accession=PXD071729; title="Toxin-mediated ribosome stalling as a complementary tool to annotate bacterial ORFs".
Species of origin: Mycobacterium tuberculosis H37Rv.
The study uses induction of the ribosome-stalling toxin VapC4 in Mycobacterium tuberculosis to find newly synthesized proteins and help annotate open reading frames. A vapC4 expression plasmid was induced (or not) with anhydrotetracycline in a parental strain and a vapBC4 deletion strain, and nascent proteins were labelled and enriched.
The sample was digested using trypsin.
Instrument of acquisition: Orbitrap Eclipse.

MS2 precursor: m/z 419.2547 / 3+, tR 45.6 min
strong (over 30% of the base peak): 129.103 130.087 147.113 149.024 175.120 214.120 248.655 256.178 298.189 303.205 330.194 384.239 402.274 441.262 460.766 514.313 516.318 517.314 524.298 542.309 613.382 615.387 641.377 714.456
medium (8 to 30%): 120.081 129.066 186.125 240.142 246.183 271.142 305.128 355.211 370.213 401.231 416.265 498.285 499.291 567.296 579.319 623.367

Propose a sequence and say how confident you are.
RVQGTVVNVGVK, probability 99%

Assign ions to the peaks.
y6 615.387 | y5 516.318 | b5 542.309 | b5-H2O 524.298 | b6 641.377 | a6 613.382 | y3 303.205 | y1-H2O 129.103 | b4 441.262 | y4 402.274 | y1 147.113 | a5 514.313 | internal VN 214.120 | b3 384.239 | b2 256.178 | y7 714.456 | y1-NH3 130.087 | y5-NH3 499.291 | internal NVG 271.142 | y2 246.183 | b6-H2O 623.367 | internal VNVG 370.213 | internal VN-CO 186.125 | b2-NH3++ 120.081